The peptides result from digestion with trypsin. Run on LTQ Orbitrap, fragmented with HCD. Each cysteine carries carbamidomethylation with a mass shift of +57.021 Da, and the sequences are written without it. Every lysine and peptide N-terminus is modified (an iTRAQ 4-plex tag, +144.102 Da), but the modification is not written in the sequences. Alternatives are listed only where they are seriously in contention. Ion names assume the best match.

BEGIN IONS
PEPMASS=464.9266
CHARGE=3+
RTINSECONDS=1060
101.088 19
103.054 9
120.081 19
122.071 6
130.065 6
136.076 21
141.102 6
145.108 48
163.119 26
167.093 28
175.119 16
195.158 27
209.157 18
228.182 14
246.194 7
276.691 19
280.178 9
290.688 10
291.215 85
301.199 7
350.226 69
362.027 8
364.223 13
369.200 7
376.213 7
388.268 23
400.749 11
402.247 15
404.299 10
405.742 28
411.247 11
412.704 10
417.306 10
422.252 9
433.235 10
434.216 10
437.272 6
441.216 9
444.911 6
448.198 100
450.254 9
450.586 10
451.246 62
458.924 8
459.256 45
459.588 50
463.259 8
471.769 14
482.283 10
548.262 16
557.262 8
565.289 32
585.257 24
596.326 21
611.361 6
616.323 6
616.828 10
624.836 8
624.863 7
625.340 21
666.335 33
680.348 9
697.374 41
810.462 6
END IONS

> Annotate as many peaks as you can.
291.215 y1 +K
451.246 y2 +C
565.289 y3 +N
666.335 y4 +T
417.306 b1 +K
209.157 b1²⁺
290.688 b2²⁺ +Y
364.223 b3²⁺ +F
471.769 b5²⁺ +TN
433.235 y2-H2O
434.216 y2-NH3
548.262 y3-NH3
405.742 b4-H2O²⁺
463.259 b5-NH3²⁺
458.924 precursor-H2O³⁺
459.256 precursor-NH3³⁺
120.081 immonium F
136.076 immonium Y
145.108 whole tag
459.588 precursor-NH3³⁺ 13C

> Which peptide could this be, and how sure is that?
KYFTNCK, firm

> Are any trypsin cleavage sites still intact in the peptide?
1, C-terminal to K1.

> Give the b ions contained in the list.
b1, b2, b3 and b5.